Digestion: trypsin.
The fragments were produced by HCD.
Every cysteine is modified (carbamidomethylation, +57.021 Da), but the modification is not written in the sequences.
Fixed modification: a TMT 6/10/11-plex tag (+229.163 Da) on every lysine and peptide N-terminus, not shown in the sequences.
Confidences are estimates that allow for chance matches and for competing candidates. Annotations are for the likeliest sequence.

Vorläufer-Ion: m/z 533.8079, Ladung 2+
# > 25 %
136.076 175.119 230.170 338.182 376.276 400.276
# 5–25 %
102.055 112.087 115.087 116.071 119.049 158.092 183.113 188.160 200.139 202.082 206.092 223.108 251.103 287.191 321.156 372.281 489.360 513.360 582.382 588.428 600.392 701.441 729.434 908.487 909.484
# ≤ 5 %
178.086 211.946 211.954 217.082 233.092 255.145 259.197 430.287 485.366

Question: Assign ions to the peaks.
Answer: 175.119: y1, 338.182: y2, 287.191: b1, 400.276: b2, 513.360: b3, 600.392: b4, 729.434: b5, 158.092: y1-NH3, 321.156: y2-NH3, 582.382: b4-H2O, 259.197: a1, 372.281: a2, 485.366: a3, 701.441: a5, 217.082: internal-SE, 102.055: imm E, 112.087: imm R-NH3, 136.076: imm Y, 230.170: intact tag

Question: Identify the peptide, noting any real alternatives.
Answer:
  GIISEYR (95%)

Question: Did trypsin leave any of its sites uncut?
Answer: None.

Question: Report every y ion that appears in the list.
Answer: y1 and y2.

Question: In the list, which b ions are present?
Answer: b1, b2, b3, b4 and b5.